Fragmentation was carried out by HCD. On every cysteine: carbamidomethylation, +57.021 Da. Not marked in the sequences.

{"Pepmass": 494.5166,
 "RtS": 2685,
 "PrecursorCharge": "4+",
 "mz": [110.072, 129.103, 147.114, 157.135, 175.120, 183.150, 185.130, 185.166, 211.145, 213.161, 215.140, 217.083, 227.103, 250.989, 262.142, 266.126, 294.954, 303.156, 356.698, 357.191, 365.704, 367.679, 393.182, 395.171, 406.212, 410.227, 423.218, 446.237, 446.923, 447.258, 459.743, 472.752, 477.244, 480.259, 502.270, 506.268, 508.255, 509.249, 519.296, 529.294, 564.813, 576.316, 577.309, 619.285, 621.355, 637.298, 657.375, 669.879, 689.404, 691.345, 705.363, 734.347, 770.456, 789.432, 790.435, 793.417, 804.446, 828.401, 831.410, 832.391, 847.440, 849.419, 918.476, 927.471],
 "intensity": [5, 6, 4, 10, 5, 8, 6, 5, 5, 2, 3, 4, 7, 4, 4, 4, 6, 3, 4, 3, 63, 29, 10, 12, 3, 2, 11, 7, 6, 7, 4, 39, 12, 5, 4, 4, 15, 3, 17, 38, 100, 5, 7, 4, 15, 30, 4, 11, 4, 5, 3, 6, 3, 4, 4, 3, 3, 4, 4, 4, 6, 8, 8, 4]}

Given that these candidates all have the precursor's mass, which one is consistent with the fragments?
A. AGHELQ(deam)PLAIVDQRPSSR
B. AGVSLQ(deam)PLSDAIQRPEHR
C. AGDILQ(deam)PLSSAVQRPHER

AGHELQ(deam)PLAIVDQRPSSR (A).

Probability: 99%
Peak labels:
564.81  y10++
365.70  y6++
472.75  y8++
529.29  y9++
637.30  b6
367.68  b7++
621.36  y11++
508.26  b5
395.17  b4
669.88  y12++
423.22  y7++
157.14  internal LA-CO
183.15  internal PL-CO
918.48  b9
446.24  y4
227.10  internal Q(deam)P
447.26  y12+++ M+1
185.13  internal LA
446.92  y12+++
847.44  b8
734.35  b7
110.07  immonium H
175.12  y1
480.26  a5
185.17  internal IV-CO
211.15  internal PL
619.29  b6-H2O
266.13  b3
828.40  y7-NH3
927.47  y8-NH3
459.74  b9++
356.70  y6-H2O++
357.19  y6-NH3++
213.16  internal IV